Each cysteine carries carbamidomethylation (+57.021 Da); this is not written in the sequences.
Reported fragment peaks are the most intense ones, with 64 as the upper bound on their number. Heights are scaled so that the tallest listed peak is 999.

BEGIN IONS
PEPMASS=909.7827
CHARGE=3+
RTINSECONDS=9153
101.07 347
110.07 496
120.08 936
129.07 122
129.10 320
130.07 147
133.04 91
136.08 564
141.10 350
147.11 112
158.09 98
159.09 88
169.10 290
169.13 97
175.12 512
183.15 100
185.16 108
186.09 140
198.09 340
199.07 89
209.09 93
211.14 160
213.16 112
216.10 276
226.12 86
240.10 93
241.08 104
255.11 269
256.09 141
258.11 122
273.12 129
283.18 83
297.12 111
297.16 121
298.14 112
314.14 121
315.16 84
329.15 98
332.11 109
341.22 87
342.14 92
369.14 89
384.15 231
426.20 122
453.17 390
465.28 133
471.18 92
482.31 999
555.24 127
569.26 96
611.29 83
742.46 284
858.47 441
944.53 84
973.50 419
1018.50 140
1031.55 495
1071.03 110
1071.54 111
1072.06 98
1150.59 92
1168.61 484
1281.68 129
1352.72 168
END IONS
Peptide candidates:
1. QGSQSVPAEQESFALHSSDFLPPIR: 90%
Modifications: none
Elemental formula: C120H183N33O40
Calculated monoisotopic mass: 2726.3300 Da
Precursor error: -1.4 ppm
Matched intensity: 66%
Backbone bonds with an ion: 11 of 24
Species: Homo sapiens
Precursor neutral mass: 2726.326 Da
Explained peaks: 175.12 = y1, 482.31 = y4, 742.46 = y6, 944.53 = y8, 1031.55 = y9, 1168.61 = y10, 1281.68 = y11, 1352.72 = y12, 1071.03 = y19++, 186.09 = b2, 273.12 = b3, 465.28 = y4-NH3, 1150.59 = y10-H2O, 255.11 = b3-H2O, 256.09 = b3-NH3, 384.15 = b4-NH3, 471.18 = b5-NH3, 569.26 = b6-H2O, 101.07 = a1, 158.09 = a2, 141.10 = internal PA-CO, 169.10 = internal PA, 183.15 = internal LP-CO, 198.09 = internal SQ-H2O, 211.14 = internal LP, 216.10 = internal SQ, 240.10 = internal EQ-H2O, 258.11 = internal EQ, 297.16 = internal QSV-H2O, 298.14 = internal PAE, 315.16 = internal QSV, 329.15 = internal AEQ, 426.20 = internal PAEQ, 555.24 = internal PAEQE, 110.07 = immonium H, 120.08 = immonium F

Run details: organism=Homo sapiens. Protease: trypsin. Fragmentation = HCD.